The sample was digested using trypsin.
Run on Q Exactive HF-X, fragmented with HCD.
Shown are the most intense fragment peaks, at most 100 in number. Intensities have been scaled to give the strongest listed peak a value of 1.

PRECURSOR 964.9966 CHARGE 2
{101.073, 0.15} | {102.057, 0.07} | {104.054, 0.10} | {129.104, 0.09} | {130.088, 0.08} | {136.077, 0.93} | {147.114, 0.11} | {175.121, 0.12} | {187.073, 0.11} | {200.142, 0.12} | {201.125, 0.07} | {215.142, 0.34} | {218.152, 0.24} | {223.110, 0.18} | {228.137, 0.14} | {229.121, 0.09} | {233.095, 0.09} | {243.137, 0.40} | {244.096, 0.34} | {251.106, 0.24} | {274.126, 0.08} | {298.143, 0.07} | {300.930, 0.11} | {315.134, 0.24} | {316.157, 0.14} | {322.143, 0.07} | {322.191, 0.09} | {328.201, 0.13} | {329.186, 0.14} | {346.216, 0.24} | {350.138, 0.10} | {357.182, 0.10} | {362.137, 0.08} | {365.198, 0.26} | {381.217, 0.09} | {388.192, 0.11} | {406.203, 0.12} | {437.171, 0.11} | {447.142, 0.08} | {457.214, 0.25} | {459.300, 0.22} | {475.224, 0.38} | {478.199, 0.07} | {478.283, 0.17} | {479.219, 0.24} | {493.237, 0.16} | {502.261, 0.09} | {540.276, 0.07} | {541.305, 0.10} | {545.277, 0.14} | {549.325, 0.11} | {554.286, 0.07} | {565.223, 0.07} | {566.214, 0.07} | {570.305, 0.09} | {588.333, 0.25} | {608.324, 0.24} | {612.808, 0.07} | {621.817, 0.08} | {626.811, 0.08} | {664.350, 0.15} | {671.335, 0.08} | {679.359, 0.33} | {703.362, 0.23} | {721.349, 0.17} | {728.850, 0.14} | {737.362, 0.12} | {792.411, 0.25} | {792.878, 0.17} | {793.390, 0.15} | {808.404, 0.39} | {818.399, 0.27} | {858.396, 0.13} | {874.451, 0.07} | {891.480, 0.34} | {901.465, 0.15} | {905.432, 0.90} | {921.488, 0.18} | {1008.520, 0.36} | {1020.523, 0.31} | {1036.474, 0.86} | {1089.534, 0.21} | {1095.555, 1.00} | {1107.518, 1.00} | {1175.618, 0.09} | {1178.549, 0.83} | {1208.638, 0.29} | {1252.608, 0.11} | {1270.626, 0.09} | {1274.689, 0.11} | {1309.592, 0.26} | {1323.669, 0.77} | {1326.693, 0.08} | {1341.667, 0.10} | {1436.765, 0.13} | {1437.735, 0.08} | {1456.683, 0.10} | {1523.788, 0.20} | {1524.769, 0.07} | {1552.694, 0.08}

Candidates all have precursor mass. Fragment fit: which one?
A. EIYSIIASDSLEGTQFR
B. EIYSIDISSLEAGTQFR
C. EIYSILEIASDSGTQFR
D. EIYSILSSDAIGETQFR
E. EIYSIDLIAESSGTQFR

Candidate B, EIYSIDISSLEAGTQFR. Matched fragment ions of the b and y series: 10 for A, 16 for B, 9 for C, 10 for D and 12 for E.

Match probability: 99%
Peak identities:
mz,ion
175.12,y1
322.19,y2
608.32,y5
679.36,y6
808.40,y7
921.49,y8
1008.52,y9
1095.56,y10
1208.64,y11
1323.67,y12
1436.77,y13
1523.79,y14
243.14,b2
406.20,b3
493.24,b4
721.35,b6
388.19,b3-H2O
475.22,b4-H2O
102.06,a1
215.14,a2
479.22,internal YSID
101.07,imm Q
136.08,imm Y
Likely co-fragmented peptide: LNHIADQVESYADQMAAMSDDELQAK, charge 3, m/z 965.12; its peaks: y1 147.11, y2 218.15, b2 228.14, b3 365.20, y4 459.30, b4 478.28, b5 549.33, b6 664.35, b7 792.41, y7 818.40, b8 891.48, y8 905.43, b9 1020.52, y9 1036.47, y10 1107.52, y11 1178.55, b11 1270.63, y12 1309.59, b12 1341.67, b13 1456.68